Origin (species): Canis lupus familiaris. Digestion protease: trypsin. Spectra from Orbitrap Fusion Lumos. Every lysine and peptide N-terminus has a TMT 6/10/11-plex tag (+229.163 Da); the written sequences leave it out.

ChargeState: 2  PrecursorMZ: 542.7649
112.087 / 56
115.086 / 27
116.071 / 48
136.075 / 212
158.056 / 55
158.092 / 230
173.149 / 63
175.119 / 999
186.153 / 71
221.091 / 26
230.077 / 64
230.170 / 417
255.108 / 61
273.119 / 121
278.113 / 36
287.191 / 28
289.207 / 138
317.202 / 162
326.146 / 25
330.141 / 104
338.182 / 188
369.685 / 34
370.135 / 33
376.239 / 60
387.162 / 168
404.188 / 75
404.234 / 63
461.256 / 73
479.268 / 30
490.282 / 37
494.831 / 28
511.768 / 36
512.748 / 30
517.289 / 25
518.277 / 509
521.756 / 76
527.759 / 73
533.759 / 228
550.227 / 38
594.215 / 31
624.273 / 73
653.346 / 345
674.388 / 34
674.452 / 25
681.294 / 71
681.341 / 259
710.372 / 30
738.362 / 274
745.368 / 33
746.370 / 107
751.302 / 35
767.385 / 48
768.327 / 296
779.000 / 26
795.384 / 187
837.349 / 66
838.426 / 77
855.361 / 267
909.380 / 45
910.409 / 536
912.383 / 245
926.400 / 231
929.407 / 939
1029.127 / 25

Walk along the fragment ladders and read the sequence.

Neutral mass 1083.515 Da (precursor m/z 542.7649, 2+).

The y ladder begins at 19.018 (water plus a proton) and is read from the C-terminus:
y1 175.119: +156.101 = R
y ion 404.188: +229.069 = a gap that could be D + N
y ion 624.273: +220.085 = a gap that could be G + Y
y ion 681.294: +57.021 = G
y ion 768.327: +87.033 = S
Whole peptide (MH+) minus the last y ion: 316.20 = S with the terminal +229.16

Start at 1.007 (a proton) and follow the b series from the N-terminus:
b1 317.202: +316.195 = S with the terminal +229.16
b2 404.234: +87.032 = S
b3 461.256: +57.022 = G
b4 518.277: +57.021 = G
b5 681.341: +163.064 = Y
b6 738.362: +57.021 = G
b7 795.384: +57.022 = G
b8 910.409: +115.025 = D
From: last b ion; to: whole peptide (MH+ - H2O); difference: 156.10 = R

The match is the peptide SSGGYGGDR. Its calculated mass is 1083.515 Da.

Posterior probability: 0.99
Labelled peaks:
immonium R-NH3 112.087
immonium Y 136.075
y1-NH3 158.092
y1 175.119
int(GY) 221.091
int(GGD) 230.077
intact tag 230.170
y2-NH3 273.119
int(GGY) 278.113
a1 289.207
b1 317.202
y3-NH3 330.141
a2 376.239
y4-NH3 387.162
y4 404.188
b2 404.234
b3 461.256
a4 490.282
b4 518.277
p-H2O(2+) 533.759
y5-NH3 550.227
y6 624.273
a5 653.346
y7 681.294
b5 681.341
b6 738.362
y8-NH3 751.302
a7 767.385
y8 768.327
b7 795.384
b8 910.409